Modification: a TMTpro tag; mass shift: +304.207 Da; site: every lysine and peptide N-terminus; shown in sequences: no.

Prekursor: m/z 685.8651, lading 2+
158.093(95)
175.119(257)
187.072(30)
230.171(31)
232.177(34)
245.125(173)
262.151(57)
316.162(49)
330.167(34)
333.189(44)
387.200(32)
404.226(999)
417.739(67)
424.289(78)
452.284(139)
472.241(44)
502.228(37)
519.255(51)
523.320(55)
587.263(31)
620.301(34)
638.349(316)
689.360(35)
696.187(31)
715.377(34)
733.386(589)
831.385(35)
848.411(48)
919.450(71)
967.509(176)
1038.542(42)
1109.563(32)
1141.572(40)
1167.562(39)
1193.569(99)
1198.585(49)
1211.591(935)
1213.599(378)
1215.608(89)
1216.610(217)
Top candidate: FADLTDAASR
Chance of being right: 0.99
Alternatives: none close
PTMs: only the fixed ones
Explained intensity: 62%
Bonds covered: 9 of 9
Protein match: Glial fibrillary acidic protein (Gfap, P03995)
Protein positions: 258-267
Observed mass: 1369.716 Da
Residues the ladder does not order: none
Fragment matches: 158.093 (y1-17), 175.119 (y1), 187.072 (int. AD), 245.125 (y2-17), 262.151 (y2), 316.162 (y3-17), 330.167 (int. DLT), 333.189 (y3), 387.200 (y4-17), 404.226 (y4), 424.289 (a1), 452.284 (b1), 502.228 (y5-17), 519.255 (y5), 523.320 (b2), 620.301 (y6), 638.349 (b3), 715.377 (y7-18), 733.386 (y7), 831.385 (y8-17), 848.411 (y8), 919.450 (y9), 967.509 (b6), 1038.542 (b7)

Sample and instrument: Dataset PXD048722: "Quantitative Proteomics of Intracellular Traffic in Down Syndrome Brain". The sample comes from Mus musculus. The study asks whether chronic fluoxetine treatment in young adulthood changes the synaptic proteome of the cerebral cortex in the Ts65Dn Down syndrome mouse model compared with euploid littermates. Male trisomic and euploid mice received fluoxetine or water from 28 to 88 days of age (4 per group), and synaptic fractions were compared by multiplexed quantitative proteomics. Conditions of this sample: strain: Ts65Dn x B6C3F1 offspring; material: cerebral cortex synaptic fraction; extract: Triton-insoluble synaptic fraction. Proteins were subjected to digestion with trypsin. The mass spectrometer was Orbitrap Fusion.